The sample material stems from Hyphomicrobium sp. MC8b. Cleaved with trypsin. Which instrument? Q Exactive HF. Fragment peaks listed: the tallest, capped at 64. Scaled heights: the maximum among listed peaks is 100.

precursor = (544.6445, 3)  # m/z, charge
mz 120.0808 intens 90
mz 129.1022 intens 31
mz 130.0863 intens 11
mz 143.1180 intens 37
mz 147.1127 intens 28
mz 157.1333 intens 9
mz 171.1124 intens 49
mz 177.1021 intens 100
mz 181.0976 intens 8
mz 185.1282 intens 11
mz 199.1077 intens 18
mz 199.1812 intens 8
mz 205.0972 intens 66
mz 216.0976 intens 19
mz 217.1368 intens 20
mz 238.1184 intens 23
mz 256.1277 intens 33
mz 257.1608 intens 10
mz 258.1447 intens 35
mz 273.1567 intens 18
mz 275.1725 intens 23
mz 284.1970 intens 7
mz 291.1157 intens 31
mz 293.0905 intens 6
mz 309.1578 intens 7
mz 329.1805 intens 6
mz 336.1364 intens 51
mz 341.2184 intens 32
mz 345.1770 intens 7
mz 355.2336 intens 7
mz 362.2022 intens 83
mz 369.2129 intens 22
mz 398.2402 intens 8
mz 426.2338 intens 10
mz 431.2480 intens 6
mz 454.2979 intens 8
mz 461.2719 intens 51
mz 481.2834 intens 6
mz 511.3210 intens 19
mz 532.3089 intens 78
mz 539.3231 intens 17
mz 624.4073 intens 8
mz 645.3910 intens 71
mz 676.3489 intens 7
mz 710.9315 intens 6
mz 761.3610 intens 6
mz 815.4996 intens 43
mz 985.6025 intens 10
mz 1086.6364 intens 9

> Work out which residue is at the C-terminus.
Lysine, written K.

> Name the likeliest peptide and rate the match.
GFMLPTGLGILAVSQK, probability 0.99

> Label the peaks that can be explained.
y1+ (147.1127) | y2+ (275.1725) | y3+ (362.2022) | y4+ (461.2719) | y5+ (532.3089) | y6+ (645.3910) | y8+ (815.4996) | y10+ (985.6025) | b2+ (205.0972) | b3+ (336.1364) | y1-H2O+ (129.1022) | y1-NH3+ (130.0863) | y2-H2O+ (257.1608) | y2-NH3+ (258.1447) | y3-NH3+ (345.1770) | a2+ (177.1021) | int(GL-CO) (143.1180) | int(LA-CO) (157.1333) | int(GL) (171.1124) | int(PT-H2O) (181.0976) | int(LA) (185.1282) | int(PT) (199.1077) | int(SQ) (216.0976) | int(PTG-H2O) (238.1184) | int(PTG) (256.1277) | int(LGI) (284.1970) | int(TGLG) (329.1805) | int(GLGI) (341.2184) | int(GILA) (355.2336) | int(LPTG) (369.2129) | int(PTGLG) (426.2338) | F immonium (120.0808)

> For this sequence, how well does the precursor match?
m/z (calc) = 544.6445; error = 0.0 ppm.

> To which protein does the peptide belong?
Serine--glyoxylate aminotransferase (SAMN04488557_3114, A0A1I7NRR5, Hyphomicrobium facile), residues 197 to 212 (other genes whose proteins hold it: 1).